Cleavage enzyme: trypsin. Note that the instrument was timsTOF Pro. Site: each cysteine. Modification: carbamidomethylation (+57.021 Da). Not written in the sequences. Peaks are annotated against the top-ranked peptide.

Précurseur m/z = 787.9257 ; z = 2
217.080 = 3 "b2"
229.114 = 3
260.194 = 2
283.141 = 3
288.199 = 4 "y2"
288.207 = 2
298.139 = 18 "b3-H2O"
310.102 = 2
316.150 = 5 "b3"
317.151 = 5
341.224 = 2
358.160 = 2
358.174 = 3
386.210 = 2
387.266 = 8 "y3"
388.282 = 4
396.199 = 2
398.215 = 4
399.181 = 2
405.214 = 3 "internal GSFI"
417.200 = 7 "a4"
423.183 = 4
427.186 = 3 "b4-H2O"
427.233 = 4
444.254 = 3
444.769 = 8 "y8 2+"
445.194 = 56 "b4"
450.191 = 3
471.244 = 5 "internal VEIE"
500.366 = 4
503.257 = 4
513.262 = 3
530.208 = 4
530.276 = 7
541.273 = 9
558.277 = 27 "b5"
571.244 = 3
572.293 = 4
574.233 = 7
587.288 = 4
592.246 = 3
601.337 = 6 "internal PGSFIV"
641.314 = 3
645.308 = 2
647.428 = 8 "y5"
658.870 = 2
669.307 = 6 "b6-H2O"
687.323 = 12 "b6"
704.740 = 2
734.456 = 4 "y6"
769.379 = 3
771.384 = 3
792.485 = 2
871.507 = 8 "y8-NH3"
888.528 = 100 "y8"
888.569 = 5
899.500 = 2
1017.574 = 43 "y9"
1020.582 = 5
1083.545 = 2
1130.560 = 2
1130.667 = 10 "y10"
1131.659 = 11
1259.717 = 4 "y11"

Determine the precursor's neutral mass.
1573.837 Da = 2 × (m/z − 1.00728).

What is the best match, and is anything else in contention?
DTVEIEPGSFIVIR
P(correct): 99%

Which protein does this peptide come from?
Iron transport multicopper oxidase fio1 (fio1, Q09920), residues 455 to 468.

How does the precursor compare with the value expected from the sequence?
Since the calculated m/z is 787.9249, the error works out to +1.1 ppm.